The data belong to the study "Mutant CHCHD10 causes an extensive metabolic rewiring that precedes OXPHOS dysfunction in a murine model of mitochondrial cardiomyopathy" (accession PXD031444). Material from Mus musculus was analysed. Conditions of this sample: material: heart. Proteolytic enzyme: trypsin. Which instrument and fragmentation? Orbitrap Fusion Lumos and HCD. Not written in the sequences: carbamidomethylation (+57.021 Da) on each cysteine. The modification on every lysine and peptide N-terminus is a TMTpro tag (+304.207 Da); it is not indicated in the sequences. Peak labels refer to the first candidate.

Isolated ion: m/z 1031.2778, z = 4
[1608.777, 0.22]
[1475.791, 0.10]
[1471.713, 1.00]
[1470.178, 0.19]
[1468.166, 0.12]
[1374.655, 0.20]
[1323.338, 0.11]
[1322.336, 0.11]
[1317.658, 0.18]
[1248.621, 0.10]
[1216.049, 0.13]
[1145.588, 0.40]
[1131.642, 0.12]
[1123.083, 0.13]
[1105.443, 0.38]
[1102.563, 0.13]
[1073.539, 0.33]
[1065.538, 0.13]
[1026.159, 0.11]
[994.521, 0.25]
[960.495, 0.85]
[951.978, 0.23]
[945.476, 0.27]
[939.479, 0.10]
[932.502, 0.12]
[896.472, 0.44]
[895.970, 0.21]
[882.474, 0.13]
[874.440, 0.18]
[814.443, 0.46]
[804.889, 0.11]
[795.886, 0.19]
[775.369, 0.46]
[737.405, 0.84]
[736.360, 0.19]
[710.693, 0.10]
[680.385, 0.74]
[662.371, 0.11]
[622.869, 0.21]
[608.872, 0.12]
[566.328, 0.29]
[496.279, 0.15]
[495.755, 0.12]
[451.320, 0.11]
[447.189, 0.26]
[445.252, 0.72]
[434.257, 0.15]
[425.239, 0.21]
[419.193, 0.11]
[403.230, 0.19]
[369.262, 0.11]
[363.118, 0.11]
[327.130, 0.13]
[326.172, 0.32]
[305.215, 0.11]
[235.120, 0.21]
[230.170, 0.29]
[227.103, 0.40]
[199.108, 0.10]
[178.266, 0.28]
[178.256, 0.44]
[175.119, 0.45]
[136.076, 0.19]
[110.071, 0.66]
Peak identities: y1 at 175.119, y4 at 445.252, y8 at 775.369, y9 at 874.440, y10 at 945.476, y12 at 1145.588, y15 at 1374.655, y16 at 1471.713, y16 2+ at 736.360, y17 at 1608.777, y17 2+ at 804.889, y20 2+ at 939.479, b1 2+ at 369.262, b4 at 1131.642, b4 2+ at 566.328, b5 2+ at 622.869, b6 2+ at 680.385, b7 2+ at 737.405, b9 2+ at 814.443, b10 2+ at 895.970, b11 2+ at 960.495, b13 2+ at 1073.539, b14 2+ at 1123.083, y17-H2O 2+ at 795.886, b11-NH3 2+ at 951.978, EP-CO internal at 199.108, EP internal at 227.103, HP internal at 235.120, PEV internal at 326.172, DNP internal at 327.130, PEVV internal at 425.239, PGYE internal at 447.189, PEVVA internal at 496.279, imm. H at 110.071, imm. Y at 136.076, tag ion at 305.215
Sequences that fit: {"KCFSIDNPGYEPEVVAVHPGGDTVAVGGTDGNVR": "99%"}
Mods: only the fixed ones | Calculated monoisotopic mass: 4121.0773 Da | Precursor mass error: +1.2 ppm | Cleavages seen: 19 of 33 | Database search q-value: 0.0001 | Organism: Mus musculus | Observed mass: 4121.082 Da